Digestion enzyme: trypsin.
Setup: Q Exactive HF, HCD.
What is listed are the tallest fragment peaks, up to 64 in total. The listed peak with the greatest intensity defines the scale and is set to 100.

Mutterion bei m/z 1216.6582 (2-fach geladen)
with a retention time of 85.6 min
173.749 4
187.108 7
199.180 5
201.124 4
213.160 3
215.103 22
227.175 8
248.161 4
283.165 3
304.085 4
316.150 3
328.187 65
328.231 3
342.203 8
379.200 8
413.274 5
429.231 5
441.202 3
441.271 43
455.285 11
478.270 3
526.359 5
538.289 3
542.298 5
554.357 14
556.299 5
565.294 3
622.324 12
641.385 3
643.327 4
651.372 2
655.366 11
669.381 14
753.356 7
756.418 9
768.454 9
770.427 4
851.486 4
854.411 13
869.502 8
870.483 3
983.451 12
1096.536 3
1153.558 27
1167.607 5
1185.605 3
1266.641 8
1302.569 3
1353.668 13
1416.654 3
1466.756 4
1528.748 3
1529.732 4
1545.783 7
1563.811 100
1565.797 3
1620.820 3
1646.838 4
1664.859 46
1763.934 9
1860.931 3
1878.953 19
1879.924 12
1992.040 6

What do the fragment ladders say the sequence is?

With a charge of 2+, the precursor at m/z 1216.6582 amounts to 2431.302 Da as a neutral molecule.

From a start of water plus a proton (19.018), the y ions read from the C-terminal end:
y2 248.161: +229.143 = maybe K + T; order not shown
y3 379.200: +131.039 = M
y4 478.270: +99.070 = V
y6 622.324: +144.054 = maybe G + S; order not shown
y7 753.356: +131.032 = M
y8 854.411: +101.055 = T
y9 983.451: +129.040 = E
y10 1096.536: +113.085 = L/I
y11 1153.558: +57.022 = G
y12 1266.641: +113.083 = L/I
y13 1353.668: +87.027 = S
y14 1466.756: +113.088 = L/I
y15 1563.811: +97.055 = P
y16 1664.859: +101.048 = T
y17 1763.934: +99.075 = V
y18 1878.953: +115.019 = D
y19 1992.040: +113.087 = L/I
Last y ion to MH+: 440.27 = a gap (residues unknown)

b series from the N-terminal end, starting value H+ (1.007):
b2 215.103: +214.096 = maybe D + V; order not shown
b3 328.187: +113.084 = L/I
b4 441.271: +113.084 = L/I
b5 554.357: +113.086 = L/I
b6 669.381: +115.024 = D
b7 768.454: +99.073 = V
b8 869.502: +101.048 = T

Combined: [214.096]LLLDVTPLSLGLETM[144.054]VM[229.143]. These steps give only the mass of each gap. Each L may be isoleucine.

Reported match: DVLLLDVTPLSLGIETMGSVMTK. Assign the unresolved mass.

DV weighs 214.095, for the gap of 214.096.
GS weighs 144.053, for the gap of 144.054.
TK weighs 229.143, for the gap of 229.143.
The whole peptide comes to 2431.295 Da, against 2431.302 measured.

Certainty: 99%
Annotation: [(248.161, "y2+"), (379.200, "y3+"), (478.270, "y4+"), (622.324, "y6+"), (753.356, "y7+"), (854.411, "y8+"), (983.451, "y9+"), (1096.536, "y10+"), (1153.558, "y11+"), (1266.641, "y12+"), (1353.668, "y13+"), (1466.756, "y14+"), (1563.811, "y15+"), (1664.859, "y16+"), (1763.934, "y17+"), (1878.953, "y18+"), (1992.040, "y19+"), (215.103, "b2+"), (328.187, "b3+"), (441.271, "b4+"), (554.357, "b5+"), (669.381, "b6+"), (768.454, "b7+"), (869.502, "b8+"), (1646.838, "y16-H2O+"), (1860.931, "y18-H2O+"), (651.372, "b6-H2O+"), (851.486, "b8-H2O+"), (187.108, "a2+"), (413.274, "a4+"), (526.359, "a5+"), (641.385, "a6+"), (199.180, "LL-CO internal"), (201.124, "VT internal"), (213.160, "VL internal"), (227.175, "LL internal"), (316.150, "DVT internal"), (342.203, "LLD internal"), (429.231, "LDVT internal"), (455.285, "LLLD internal")]